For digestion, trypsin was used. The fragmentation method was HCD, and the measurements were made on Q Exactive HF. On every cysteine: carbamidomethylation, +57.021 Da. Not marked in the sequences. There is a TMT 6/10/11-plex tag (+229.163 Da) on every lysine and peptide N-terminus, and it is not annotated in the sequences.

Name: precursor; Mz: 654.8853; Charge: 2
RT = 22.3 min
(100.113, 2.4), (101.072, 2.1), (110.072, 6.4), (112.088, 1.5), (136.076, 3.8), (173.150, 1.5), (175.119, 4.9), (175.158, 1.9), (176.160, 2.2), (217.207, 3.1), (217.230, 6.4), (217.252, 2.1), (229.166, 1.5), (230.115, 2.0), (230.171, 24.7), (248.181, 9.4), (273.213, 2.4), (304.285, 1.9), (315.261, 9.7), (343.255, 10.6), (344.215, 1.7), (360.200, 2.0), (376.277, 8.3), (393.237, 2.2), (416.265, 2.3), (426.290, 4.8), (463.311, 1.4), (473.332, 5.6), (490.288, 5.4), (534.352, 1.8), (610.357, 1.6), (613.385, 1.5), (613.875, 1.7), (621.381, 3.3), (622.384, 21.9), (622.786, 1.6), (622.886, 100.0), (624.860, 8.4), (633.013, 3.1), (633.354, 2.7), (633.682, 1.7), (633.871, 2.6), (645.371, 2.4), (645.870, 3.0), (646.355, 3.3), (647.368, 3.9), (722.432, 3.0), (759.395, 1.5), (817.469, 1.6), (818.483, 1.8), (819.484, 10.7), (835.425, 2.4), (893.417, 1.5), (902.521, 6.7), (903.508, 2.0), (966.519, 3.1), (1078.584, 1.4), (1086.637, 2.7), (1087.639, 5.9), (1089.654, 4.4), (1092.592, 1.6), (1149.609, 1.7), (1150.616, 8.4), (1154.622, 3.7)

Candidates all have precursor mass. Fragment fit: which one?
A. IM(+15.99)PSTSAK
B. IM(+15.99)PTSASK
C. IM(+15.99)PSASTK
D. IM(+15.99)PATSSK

B (IM(+15.99)PTSASK). Number of matched b and y ions: 7 for A, 9 for B, 6 for C and 7 for D.

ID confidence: 0.99
Ion assignments:
whole tag 230.171
a1 315.261
b1 343.255
y1 376.277
y2 463.311
b2 490.288
y3 534.352
y4 621.381
precursor-CH4SO^2 622.886
precursor-H2O^2 645.870
y5 722.432
y6 819.484
y7-CH4SO 902.521
y7 966.519